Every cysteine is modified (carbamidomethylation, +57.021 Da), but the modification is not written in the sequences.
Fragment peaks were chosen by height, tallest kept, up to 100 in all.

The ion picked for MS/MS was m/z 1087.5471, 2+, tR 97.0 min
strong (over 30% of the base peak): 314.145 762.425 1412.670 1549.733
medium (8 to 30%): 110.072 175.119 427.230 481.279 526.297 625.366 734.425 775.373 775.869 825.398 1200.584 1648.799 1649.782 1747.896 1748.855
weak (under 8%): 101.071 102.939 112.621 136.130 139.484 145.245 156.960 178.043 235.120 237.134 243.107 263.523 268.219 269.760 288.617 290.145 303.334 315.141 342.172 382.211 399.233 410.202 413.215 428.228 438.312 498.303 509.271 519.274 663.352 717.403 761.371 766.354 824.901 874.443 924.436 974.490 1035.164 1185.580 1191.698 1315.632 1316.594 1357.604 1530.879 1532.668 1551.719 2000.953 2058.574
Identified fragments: 101.071 is Imm-Q, 110.072 is Imm-H, 175.119 is y1, 235.120 is internal-HP, 237.134 is internal-VH, 243.107 is b3, 290.145 is y2, 314.145 is b4, 399.233 is a5, 410.202 is b5-17, 427.230 is b5, 498.303 is a6, 509.271 is b6-17, 526.297 is b6, 625.366 is b7, 734.425 is a8, 761.371 is y7, 762.425 is b8, 766.354 is y13-18^2+, 775.373 is y13^2+, 775.869 is y13^2+ M+1, 824.901 is y14^2+, 825.398 is y14^2+ M+1, 874.443 is y15^2+, 924.436 is y8, 974.490 is b10, 1200.584 is y10, 1315.632 is y11, 1412.670 is y12, 1549.733 is y13, 1648.799 is y14, 1747.896 is y15
Proposed sequence: GGQAIVVHPDYLYGAITEDR - near certain
Formula: C97H148N26O31
Theoretical neutral mass: 2173.0804 Da
Precursor mass error: -0.3 ppm
Intensity explained: 73%
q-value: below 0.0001

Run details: Enzymatic digestion was performed using trypsin. Fragmentation by HCD.